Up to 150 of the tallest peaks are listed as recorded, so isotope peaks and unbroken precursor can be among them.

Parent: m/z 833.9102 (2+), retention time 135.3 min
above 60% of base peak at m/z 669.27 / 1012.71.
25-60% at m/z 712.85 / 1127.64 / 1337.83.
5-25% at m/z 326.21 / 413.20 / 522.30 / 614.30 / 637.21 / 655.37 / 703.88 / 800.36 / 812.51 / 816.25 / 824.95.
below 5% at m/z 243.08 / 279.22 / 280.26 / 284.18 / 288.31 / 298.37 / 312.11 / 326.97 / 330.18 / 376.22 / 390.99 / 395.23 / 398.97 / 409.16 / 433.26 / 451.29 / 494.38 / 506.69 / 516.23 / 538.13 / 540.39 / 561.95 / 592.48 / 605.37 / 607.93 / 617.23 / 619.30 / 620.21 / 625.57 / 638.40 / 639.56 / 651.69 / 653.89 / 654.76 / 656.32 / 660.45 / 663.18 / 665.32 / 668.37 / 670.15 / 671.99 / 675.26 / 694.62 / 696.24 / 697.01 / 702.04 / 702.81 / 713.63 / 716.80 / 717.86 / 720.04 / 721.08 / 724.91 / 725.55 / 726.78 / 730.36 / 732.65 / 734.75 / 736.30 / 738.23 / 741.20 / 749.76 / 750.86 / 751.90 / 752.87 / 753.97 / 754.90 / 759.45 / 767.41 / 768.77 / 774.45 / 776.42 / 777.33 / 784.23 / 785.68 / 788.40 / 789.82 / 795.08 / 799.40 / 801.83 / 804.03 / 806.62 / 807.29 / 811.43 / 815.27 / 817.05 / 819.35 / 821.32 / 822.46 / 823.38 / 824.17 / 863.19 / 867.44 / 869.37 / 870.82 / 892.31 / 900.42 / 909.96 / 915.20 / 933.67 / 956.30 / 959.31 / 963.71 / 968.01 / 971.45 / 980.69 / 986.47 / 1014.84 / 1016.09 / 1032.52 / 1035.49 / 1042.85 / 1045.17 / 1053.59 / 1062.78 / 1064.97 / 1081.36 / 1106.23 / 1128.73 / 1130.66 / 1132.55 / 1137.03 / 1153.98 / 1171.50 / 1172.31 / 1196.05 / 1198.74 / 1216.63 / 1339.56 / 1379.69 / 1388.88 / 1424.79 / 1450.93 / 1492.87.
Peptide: ELSPLDPDWYYIR (99%)
Mods: none
Chemical formula: C79H111N17O23
Mass error: +1.2 ppm
Share of listed intensity explained: 59%
Backbone bonds with an ion: 9 of 12
Protein's organism: Paratrimastix pyriformis
Fragment annotation:
mz,ion
312.11,b3-H2O
330.18,b3
451.29,y3
522.30,b5-H2O
540.39,b5
614.30,y4
655.37,b6
656.32,b6 M+1
669.27,y10²⁺
712.85,y11²⁺
800.36,y5
824.95,precursor-H2O²⁺
867.44,b8
1012.71,y7
1035.49,b9-H2O
1053.59,b9
1127.64,y8
1128.73,y8 M+1
1216.63,b10
1337.83,y10
1379.69,b11
1424.79,y11
1492.87,b12

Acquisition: The specimen is from Paratrimastix pyriformis. enzyme=trypsin. Instrument and fragmentation method: Orbitrap Fusion, CID. The fragment scans are low resolution (about ±0.5 m/z).